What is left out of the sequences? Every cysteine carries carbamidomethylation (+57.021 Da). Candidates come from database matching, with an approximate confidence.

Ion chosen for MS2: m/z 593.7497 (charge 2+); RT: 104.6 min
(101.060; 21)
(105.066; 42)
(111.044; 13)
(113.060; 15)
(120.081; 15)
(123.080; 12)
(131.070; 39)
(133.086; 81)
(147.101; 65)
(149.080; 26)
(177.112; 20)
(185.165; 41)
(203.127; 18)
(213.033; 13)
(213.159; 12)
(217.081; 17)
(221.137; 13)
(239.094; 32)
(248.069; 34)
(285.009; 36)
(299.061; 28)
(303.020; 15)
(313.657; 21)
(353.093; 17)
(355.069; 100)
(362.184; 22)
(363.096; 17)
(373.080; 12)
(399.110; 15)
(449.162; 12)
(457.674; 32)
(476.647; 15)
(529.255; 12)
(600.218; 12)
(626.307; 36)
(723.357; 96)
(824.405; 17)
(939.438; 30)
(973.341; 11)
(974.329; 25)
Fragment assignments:
ion	m/z
y4	529.255
y5	626.307
y5++	313.657
y6	723.357
y6++	362.184
y7	824.405
y8	939.438
b2	248.069
b3	363.096
Top hit: SCDTPPPCPR
Confidence: 0.99
Modifications: only the fixed ones
Elemental formula: C47H75N15O17S2
Error: -4.9 ppm
Matched intensity: 26%
Bond coverage: 5 of 9
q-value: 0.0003
Protein match: Immunoglobulin heavy constant gamma 3 (IGHG3, P01860)
Organism: Homo sapiens

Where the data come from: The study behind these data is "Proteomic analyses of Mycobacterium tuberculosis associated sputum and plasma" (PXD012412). The study's record names Mycobacterium tuberculosis and Homo sapiens. Sample details: material: blood plasma; extract: FASP tryptic digest. The peptides come from proteins digested with trypsin. Fragmentation by HCD; spectra measured on Q Exactive.